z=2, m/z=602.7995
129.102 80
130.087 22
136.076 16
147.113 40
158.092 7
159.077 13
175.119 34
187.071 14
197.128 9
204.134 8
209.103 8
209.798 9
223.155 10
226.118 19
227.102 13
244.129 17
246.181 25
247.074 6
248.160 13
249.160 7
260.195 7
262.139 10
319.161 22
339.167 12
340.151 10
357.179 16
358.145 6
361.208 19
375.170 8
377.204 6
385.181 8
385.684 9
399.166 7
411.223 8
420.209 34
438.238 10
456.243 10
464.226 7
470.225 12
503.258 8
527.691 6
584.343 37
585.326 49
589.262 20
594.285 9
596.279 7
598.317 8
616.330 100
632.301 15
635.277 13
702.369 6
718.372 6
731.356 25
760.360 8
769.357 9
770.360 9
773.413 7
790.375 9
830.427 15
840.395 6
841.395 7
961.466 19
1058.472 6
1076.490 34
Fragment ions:
616.330  y6
129.102  y1-H2O
147.113  y1
1076.490  y10
420.209  y4
731.356  y7
319.161  y3
130.087  y1-NH3
589.262  b5
226.118  b2-H2O
961.466  y9
244.129  b2
357.179  y7-H2O^2
830.427  y8
227.102  b2-NH3
159.077  int TG
470.225  int PVTGD
262.139  y2
197.128  int PV
594.285  precursor-NH3^2
375.170  b3
598.317  y6-H2O
411.223  int VDPV
358.145  b3-NH3
247.074  int DM
First choice: KDMVDPVTGDK
Match confidence: confident
Calculated monoisotopic mass: 1203.5805 Da
Intensity explained: 55%
Cleavages seen: 9 of 10
Protein's organism: Homo sapiens
Neutral mass: 1203.584 Da
Order not shown by the fragments: P6-V7

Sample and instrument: Biological source: Homo sapiens. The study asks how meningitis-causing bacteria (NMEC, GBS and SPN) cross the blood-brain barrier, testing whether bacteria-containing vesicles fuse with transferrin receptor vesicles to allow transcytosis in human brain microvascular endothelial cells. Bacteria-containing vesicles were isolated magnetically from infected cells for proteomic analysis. Sample details: strain: HBMEC (human brain microvascular endothelial cells). Protease: trypsin. MS/MS on Q Exactive HF, fragmentation by HCD.